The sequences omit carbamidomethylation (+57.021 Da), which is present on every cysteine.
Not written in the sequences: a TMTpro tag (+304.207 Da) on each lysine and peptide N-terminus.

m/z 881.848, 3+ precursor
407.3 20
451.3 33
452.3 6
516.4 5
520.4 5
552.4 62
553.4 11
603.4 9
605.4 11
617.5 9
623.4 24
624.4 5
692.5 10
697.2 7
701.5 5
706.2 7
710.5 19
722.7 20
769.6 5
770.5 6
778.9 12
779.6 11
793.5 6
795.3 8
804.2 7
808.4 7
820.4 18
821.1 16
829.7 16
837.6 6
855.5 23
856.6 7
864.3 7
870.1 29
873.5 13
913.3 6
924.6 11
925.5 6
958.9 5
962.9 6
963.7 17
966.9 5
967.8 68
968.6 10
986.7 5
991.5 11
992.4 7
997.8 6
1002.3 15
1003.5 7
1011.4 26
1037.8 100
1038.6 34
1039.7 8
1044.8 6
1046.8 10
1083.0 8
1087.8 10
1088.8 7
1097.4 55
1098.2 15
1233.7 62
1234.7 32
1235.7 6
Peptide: ISSGSGMLPVPLLTIYSATK
ID confidence: 99%
Mods: only the fixed ones
Matched intensity: 69%
Neutral mass: 2642.522 Da
Annotated peaks:
407.3 20 ?
451.3 33 y1
452.3 6 y1 13C
516.4 5 ?
520.4 5 ?
552.4 62 y2
553.4 11 y2 13C
603.4 9 ?
605.4 11 y3-H2O
617.5 9 b10++
623.4 24 y3
624.4 5 y3 13C
692.5 10 y4-H2O
697.2 7 ?
701.5 5 ?
706.2 7 y10++
710.5 19 y4
722.7 20 b12++
769.6 5 ?
770.5 6 ?
778.9 12 b13++
779.6 11 ?
793.5 6 b6
795.3 8 ?
804.2 7 y12++
808.4 7 ?
820.4 18 ?
821.1 16 ?
829.7 16 b14++
837.6 6 ?
855.5 23 y5-H2O
856.6 7 y5-H2O 13C
864.3 7 ?
870.1 29 ?
873.5 13 y5
913.3 6 ?
924.6 11 b7
925.5 6 b7 13C
958.9 5 ?
962.9 6 ?
963.7 17 ?
966.9 5 ?
967.8 68 b16++
968.6 10 ?
986.7 5 y6
991.5 11 ?
992.4 7 ?
997.8 6 ?
1002.3 15 b17-H2O++
1003.5 7 ?
1011.4 26 b17++
1037.8 100 b18-H2O++ or b8
1038.6 34 ?
1039.7 8 ?
1044.8 6 ?
1046.8 10 b18++
1083.0 8 ?
1087.8 10 y7
1088.8 7 y7 13C
1097.4 55 b19++
1098.2 15 ?
1233.7 62 b10
1234.7 32 b10 13C
1235.7 6 ?

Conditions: Taxonomy: Homo sapiens. The study tested whether extending the post-mortem interval from 12 to 18 hours changes transcript and protein abundance in human donor retinas. Paired eyes from 7 donors were used: the right eye retina was preserved at 12 hours and the left eye at 18 hours. Proteins were measured by TMTpro 16-plex quantitative proteomics, with all samples in one multiplex split into high-pH fractions. Conditions of this sample: material: retina (macular punch inferior to fovea); mixed in multiplex: post-mortem interval 12 h and 18 h, 7 donors; fraction: high pH fraction 40% acetonitrile. Digested with trypsin. For these measurements the instrument was Orbitrap Eclipse and fragmentation was done by CID. Fragments were measured at unit resolution, so match them within 0.5 m/z.